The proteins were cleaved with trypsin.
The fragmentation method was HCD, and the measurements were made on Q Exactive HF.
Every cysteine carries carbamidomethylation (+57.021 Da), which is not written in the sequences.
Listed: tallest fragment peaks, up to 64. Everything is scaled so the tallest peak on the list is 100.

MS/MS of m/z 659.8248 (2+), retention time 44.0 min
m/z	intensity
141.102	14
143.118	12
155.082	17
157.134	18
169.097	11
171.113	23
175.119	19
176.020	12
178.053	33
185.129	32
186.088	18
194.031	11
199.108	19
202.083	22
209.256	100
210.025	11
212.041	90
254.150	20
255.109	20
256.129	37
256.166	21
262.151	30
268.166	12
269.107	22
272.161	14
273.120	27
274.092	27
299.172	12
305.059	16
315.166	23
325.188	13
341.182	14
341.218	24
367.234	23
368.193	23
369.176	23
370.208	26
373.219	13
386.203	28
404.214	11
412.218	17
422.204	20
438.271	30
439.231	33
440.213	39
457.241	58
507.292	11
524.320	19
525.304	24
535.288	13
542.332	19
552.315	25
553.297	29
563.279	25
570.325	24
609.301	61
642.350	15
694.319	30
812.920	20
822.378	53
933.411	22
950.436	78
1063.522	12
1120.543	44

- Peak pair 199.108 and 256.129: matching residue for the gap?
  Observed 57.021, residue mass 57.021, matched to glycine (G).

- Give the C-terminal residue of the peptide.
  Arginine, symbol R.

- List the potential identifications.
  TPGIQQMTAESR 99%

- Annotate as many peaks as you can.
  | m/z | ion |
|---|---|
| 171.113 | a2 |
| 175.119 | y1 |
| 199.108 | b2 |
| 256.129 | b3 |
| 262.151 | y2 |
| 268.166 | int(PGI) |
| 299.172 | int(GIQ) |
| 370.208 | int(IQQ) |
| 563.279 | y5 |
| 609.301 | y11^2 |
| 694.319 | y6 |
| 822.378 | y7 |
| 933.411 | y8-17 |
| 950.436 | y8 |
| 1063.522 | y9 |
| 1120.543 | y10 |

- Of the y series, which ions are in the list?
  y1, y2, y5, y6, y7, y8, y9, y10 and y11.

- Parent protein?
  Cadherin-10 (Cdh10, P70408), residues 29 to 40.

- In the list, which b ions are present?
  b2 and b3.